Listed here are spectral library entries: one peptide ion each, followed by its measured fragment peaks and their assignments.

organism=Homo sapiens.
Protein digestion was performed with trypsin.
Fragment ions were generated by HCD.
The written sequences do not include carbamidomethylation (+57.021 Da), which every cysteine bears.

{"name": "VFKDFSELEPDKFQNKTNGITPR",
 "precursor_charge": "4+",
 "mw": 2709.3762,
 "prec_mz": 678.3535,
 "m_z": [120.081, 129.102, 175.119, 215.139, 219.149, 226.118, 235.107, 244.129, 272.172, 276.170, 341.182, 373.219, 391.195, 488.251, 491.269, 539.290, 543.325, 607.272, 638.341, 657.368, 661.330, 702.392, 758.416, 759.905, 799.394, 799.915, 800.421, 808.431, 822.084, 849.400, 853.413, 854.420, 858.446, 863.944, 886.512, 929.497, 929.999, 1000.552, 1038.042, 1128.618],
 "i": [31.08, 100.00, 14.70, 9.78, 36.67, 14.28, 20.86, 13.29, 19.35, 10.83, 16.28, 15.80, 12.85, 10.22, 11.22, 15.75, 22.61, 13.12, 12.33, 45.95, 10.66, 30.37, 47.46, 10.38, 9.87, 15.20, 18.47, 66.99, 15.54, 10.12, 9.77, 11.71, 10.98, 14.15, 13.49, 10.12, 13.84, 14.14, 12.30, 10.75],
 "annotation": ["imm(F)", "", "y1", "IT internal", "a2", "", "FS internal", "KD internal", "y2", "FK internal", "PDK internal", "y3", "FKD internal", "PDKF internal", "", "y14³⁺", "y5", "", "y11²⁺", "y6", "", "y12²⁺", "y7", "y13²⁺", "", "y14-NH3²⁺", "y14-NH3²⁺ M+1", "y14²⁺", "y21³⁺", "", "b7", "", "", "y15-H2O²⁺", "y8", "y16²⁺", "y16²⁺ M+1", "y9", "", "y10"]}
P(correct): 0.99